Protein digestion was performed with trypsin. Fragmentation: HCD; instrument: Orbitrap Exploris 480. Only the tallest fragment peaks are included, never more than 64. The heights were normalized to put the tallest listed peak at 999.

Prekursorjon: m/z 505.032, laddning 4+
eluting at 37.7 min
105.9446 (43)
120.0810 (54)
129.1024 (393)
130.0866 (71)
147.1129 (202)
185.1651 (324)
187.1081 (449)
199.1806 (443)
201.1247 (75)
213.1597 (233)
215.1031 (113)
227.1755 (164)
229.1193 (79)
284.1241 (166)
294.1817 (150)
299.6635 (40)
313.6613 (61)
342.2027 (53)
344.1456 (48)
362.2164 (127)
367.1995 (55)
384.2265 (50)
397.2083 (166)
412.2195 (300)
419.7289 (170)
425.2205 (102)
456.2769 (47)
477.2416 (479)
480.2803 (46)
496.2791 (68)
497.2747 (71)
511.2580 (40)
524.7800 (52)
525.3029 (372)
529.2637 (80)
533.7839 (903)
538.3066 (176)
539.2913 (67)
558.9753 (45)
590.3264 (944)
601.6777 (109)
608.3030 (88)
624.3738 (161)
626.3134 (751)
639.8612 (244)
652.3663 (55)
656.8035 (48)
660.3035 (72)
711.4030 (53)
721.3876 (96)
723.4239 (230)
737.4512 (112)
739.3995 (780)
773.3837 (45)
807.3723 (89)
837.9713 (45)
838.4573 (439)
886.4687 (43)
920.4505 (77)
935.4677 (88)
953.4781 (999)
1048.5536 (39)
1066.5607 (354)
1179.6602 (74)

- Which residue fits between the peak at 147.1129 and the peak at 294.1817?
  The gap is 147.0688, which matches phenylalanine (F), residue mass 147.0684.

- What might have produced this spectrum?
  DVKPGELVLLDDGKLMFK
ID confidence: almost certain, 99%

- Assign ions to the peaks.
  immonium F	120.0810
y1-H2O	129.1024
y1-NH3	130.0866
y1	147.1129
int(LV-CO)	185.1651
a2	187.1081
int(LL-CO)	199.1806
int(LD-CO)	201.1247
int(LV)	213.1597
b2	215.1031
int(LL)	227.1755
int(LD)	229.1193
int(PGE)	284.1241
y2	294.1817
b6^2+	313.6613
int(ELV)	342.2027
int(LDD)	344.1456
y6^2+	362.2164
int(PGEL)	397.2083
int(KPGE)	412.2195
y3	425.2205
y8^2+	477.2416
int(PGELV)	496.2791
b5	497.2747
y9-H2O^2+	524.7800
y9^2+	533.7839
y4	538.3066
y15^3+	558.9753
y16^3+	601.6777
b6-H2O	608.3030
b6	626.3134
y11^2+	639.8612
a7	711.4030
b7-H2O	721.3876
y6	723.4239
b7	739.3995
y8-H2O	935.4677
y8	953.4781
y9-H2O	1048.5536
y9	1066.5607
b11	1179.6602